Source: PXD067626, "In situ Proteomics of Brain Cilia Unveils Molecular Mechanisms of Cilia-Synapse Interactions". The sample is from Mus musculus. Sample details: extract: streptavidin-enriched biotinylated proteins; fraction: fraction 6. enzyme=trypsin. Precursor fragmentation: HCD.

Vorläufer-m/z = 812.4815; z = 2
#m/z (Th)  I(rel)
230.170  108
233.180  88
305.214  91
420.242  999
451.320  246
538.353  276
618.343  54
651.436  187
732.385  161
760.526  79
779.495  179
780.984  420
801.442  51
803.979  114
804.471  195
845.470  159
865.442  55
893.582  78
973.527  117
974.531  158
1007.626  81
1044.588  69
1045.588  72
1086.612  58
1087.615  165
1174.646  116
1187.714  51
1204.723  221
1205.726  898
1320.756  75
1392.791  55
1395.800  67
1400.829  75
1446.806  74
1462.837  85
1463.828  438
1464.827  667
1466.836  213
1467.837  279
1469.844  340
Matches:
  [+304.2071]-DPTNIQLSK[+304.2071], 99%
Modified residues: a TMTpro tag on the N-terminus and a TMTpro tag on K9
Precursor mass error: -0.3 ppm
Explained intensity: 35%
Bonds covered: 7 of 8
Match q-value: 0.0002
Taxon: Mus musculus
Measured neutral mass: 1622.948 Da
Order not fixed by the main ion series: P2-T3
Identified fragments:
305.214,whole tag
420.242,b_1
451.320,y_1
538.353,y_2
618.343,b_3
651.436,y_3
732.385,b_4
779.495,y_4
845.470,b_5
973.527,b_6
1086.612,b_7
1204.723,y_8